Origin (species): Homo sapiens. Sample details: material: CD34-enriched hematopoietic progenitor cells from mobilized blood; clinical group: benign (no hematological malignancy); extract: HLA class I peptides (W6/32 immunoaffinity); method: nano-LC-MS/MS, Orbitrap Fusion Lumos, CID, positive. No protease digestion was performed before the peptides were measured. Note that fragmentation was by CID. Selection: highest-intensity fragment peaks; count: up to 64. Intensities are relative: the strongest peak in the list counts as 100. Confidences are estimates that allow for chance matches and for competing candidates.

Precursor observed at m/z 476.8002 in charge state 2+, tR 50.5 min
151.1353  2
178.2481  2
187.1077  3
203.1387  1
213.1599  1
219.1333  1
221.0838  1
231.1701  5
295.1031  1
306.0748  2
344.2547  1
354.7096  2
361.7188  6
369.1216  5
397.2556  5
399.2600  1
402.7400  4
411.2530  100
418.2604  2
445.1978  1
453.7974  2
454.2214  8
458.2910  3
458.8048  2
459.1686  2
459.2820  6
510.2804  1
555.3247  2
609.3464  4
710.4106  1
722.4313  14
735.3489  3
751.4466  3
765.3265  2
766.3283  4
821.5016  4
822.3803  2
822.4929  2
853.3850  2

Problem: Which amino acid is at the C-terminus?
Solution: The residue is leucine or isoleucine (L/I).

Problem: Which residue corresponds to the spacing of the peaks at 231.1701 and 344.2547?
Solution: For a gap of 113.0846, the match is leucine or isoleucine (L/I), with residue mass 113.0841.

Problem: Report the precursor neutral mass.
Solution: 951.586 Da, calculated as (m/z − 1.00728) × 2.

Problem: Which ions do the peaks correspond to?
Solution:
231.1701 → y2
344.2547 → y3
510.2804 → b5
609.3464 → b6
722.4313 → b7
361.7188 → b7(2+)
821.5016 → b8
411.2530 → b8(2+)
213.1599 → y2-H2O
402.7400 → b8-NH3(2+)

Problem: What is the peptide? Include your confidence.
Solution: GRAPQVLVL (near certain, 98%)

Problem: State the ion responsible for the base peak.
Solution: You are looking at b8(2+) at m/z 411.2530, which corresponds to the first 8 residues (GRAPQVLV), charge 2+.

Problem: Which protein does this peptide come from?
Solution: Nucleolar RNA helicase 2 (DDX21, Q9NR30), residues 258 to 266.

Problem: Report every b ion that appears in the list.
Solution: b5, b6, b7 and b8.

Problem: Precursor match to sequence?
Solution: We calculate m/z 476.8006, so the error is -0.7 ppm.